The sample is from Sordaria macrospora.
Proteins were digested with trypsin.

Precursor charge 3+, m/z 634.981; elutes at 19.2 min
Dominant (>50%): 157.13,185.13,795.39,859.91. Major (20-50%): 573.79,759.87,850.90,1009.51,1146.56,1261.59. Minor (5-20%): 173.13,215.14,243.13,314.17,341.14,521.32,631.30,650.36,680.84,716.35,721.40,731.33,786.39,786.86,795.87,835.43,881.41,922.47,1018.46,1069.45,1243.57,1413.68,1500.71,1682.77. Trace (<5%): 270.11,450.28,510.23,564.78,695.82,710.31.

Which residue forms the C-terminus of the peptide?
It is lysine (K).

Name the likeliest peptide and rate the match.
ALEASAVDHSSNAEAFRK (prob. 99%)

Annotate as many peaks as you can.
157.13 = a2 | 185.13 = b2 | 215.14 = int(LE-28) | 243.13 = int(LE) | 314.17 = b3 | 450.28 = y3 | 521.32 = y4 | 564.78 = y10-18^2 | 573.79 = y10^2 | 631.30 = y11^2 | 650.36 = y5 | 680.84 = y12^2 | 716.35 = y13^2 | 721.40 = y6 | 759.87 = y14^2 | 786.39 = y15-18^2 | 795.39 = y15^2 | 835.43 = y7 | 850.90 = y16-18^2 | 859.91 = y16^2 | 922.47 = y8 | 1009.51 = y9 | 1146.56 = y10 | 1243.57 = y11-18 | 1261.59 = y11 | 1413.68 = y13-18 | 1500.71 = y14-18

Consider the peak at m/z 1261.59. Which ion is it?
m/z 1261.59 is labelled y11, which refers to the last 11 residues (DHSSNAEAFRK), charge 1+.